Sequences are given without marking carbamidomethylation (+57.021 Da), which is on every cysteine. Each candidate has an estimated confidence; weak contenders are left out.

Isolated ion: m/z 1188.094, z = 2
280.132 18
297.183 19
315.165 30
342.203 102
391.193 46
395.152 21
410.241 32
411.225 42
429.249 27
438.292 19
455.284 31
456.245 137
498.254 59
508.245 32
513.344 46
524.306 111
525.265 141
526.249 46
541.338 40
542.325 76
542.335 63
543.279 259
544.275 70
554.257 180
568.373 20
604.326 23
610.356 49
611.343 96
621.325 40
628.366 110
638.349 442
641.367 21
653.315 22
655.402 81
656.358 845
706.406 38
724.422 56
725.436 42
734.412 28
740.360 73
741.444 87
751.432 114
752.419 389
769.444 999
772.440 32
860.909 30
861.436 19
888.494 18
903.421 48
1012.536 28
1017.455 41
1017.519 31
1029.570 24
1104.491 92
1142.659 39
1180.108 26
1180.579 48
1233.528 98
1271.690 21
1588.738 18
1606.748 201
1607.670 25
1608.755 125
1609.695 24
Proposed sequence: DLLNSLIPYIESNYSVYTDR (very strong)
Calculated monoisotopic mass: 2374.1693 Da; Intensity explained: 73%; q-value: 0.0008; Source protein: Endo-1,4-beta-xylanase Z (xynZ, P10478); Protein positions: 144-163; Neutral mass: 2374.173 Da
Fragment annotation: 315.165 -> internal LNS, 342.203 -> b3, 391.193 -> y3, 456.245 -> b4, 525.265 -> b5-H2O, 526.249 -> b5-NH3, 543.279 -> b5, 554.257 -> y4, 628.366 -> a6, 638.349 -> b6-H2O, 653.315 -> y5, 656.358 -> b6, 740.360 -> y6, 751.432 -> b7-H2O, 752.419 -> b7-NH3, 769.444 -> b7, 903.421 -> y7, 1012.536 -> b9-NH3, 1017.455 -> y8, 1029.570 -> b9, 1104.491 -> y9, 1142.659 -> b10, 1233.528 -> y10, 1271.690 -> b11, 1588.738 -> y13-H2O, 1606.748 -> y13

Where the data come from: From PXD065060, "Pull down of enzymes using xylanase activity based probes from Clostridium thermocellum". Organism: Acetivibrio thermocellus DSM 2360. Recorded for this sample: strain: DSM 2360; material: secretome; medium: MTC medium with cellobiose. Protein digestion was performed with trypsin. Data acquired on timsTOF HT.